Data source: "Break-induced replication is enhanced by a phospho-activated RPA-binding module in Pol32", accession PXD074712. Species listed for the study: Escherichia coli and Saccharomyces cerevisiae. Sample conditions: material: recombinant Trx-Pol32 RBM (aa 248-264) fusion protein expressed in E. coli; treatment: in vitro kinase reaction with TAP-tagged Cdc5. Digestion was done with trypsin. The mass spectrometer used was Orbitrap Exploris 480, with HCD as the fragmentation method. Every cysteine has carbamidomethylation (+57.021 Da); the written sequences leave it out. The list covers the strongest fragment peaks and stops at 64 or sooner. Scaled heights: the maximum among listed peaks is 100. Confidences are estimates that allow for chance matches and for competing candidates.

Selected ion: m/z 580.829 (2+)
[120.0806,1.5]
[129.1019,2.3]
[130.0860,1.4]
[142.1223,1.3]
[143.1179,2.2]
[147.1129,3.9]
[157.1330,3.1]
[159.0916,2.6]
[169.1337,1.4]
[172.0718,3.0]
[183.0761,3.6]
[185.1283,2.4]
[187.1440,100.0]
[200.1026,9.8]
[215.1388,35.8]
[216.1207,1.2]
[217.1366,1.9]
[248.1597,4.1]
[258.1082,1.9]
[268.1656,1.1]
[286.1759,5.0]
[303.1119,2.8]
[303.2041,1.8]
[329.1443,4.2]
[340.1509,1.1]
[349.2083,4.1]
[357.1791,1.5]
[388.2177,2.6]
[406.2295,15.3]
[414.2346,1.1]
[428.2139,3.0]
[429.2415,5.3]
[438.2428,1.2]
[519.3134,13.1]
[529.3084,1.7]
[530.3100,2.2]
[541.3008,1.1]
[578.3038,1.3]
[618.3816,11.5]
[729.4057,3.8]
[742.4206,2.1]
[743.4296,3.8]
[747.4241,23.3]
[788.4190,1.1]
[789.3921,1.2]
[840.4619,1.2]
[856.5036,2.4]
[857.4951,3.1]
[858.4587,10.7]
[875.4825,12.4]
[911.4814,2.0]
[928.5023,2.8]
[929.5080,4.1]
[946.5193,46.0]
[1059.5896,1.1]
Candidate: TLAQEVLGTTK
Chance of being right: 99%
Lower-ranked matches: none
Calculated monoisotopic mass: 1159.6449 Da
Protein match: Lysine--tRNA ligase, heat inducible (lysU, P0A8N6)
Position in protein: 300-310
Neutral mass: 1159.643 Da
Order not shown by the fragments: none
Labelled peaks:
ion	m/z
y1	147.1129
y2	248.1597
y3	349.2083
y4	406.2295
y5	519.3134
y6	618.3816
y7	747.4241
y8	875.4825
y8^2	438.2428
y9	946.5193
y10^2	530.3100
b2	215.1388
b3	286.1759
b4	414.2346
y1-H2O	129.1019
y1-NH3	130.0860
y4-H2O	388.2177
y8-NH3	858.4587
y8-H2O^2	429.2415
y9-H2O	928.5023
b3-H2O	268.1656
a2	187.1440
LA-CO internal	157.1330
LA internal	185.1283
AQ internal	200.1026
QE internal	258.1082
AQE internal	329.1443
QEV internal	357.1791
AQEV internal	428.2139